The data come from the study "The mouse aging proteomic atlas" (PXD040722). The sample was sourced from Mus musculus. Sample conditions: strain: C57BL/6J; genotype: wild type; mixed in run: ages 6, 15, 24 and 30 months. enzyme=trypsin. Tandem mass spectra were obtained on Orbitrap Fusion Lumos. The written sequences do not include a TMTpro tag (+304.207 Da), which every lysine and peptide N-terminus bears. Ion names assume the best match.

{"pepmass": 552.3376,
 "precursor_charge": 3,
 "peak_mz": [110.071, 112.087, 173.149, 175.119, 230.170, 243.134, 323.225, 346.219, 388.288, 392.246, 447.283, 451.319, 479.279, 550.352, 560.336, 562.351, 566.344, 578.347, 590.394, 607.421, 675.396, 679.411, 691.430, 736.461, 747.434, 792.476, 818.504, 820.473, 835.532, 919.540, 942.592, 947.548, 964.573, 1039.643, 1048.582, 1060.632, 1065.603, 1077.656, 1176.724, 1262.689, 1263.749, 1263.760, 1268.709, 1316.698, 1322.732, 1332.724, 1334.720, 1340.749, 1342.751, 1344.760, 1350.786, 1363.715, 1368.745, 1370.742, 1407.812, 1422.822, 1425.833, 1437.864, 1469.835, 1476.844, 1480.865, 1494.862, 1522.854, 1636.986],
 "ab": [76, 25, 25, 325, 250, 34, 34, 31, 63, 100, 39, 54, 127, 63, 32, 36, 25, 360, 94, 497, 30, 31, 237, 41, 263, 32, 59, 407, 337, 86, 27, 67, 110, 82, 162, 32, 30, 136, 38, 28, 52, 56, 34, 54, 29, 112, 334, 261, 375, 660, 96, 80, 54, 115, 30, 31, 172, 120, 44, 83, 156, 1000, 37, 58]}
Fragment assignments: 607.421 [y2], 820.473 [b5], 578.347 [b3], 835.532 [y4], 175.119 [y1], 691.430 [b4], 1048.582 [b7], 1077.656 [y6], 479.279 [b2], 964.573 [y5], 392.246 [b1], 590.394 [y2-NH3], 919.540 [b6], 947.548 [y5-NH3], 550.352 [a3], 818.504 [y4-NH3], 1263.760 [y8], 736.461 [y3], 1176.724 [y7], 562.351 [internal-EK], 243.134 [internal-LE], 560.336 [b3-H2O], 1060.632 [y6-NH3], 792.476 [a5], 112.087 [imm. R-NH3]
Putative peptide: SSVLEVEKR [0.99]
Modifications: only the fixed ones
Formula: C60[13C]14H129N15[15N]4O22
Precursor mass error: -0.1 ppm
Matched intensity: 41%
Protein: Protein phosphatase 1 regulatory subunit 12B (Ppp1r12b, Q8BG95)
Protein's organism: Mus musculus
Order taken from the database: none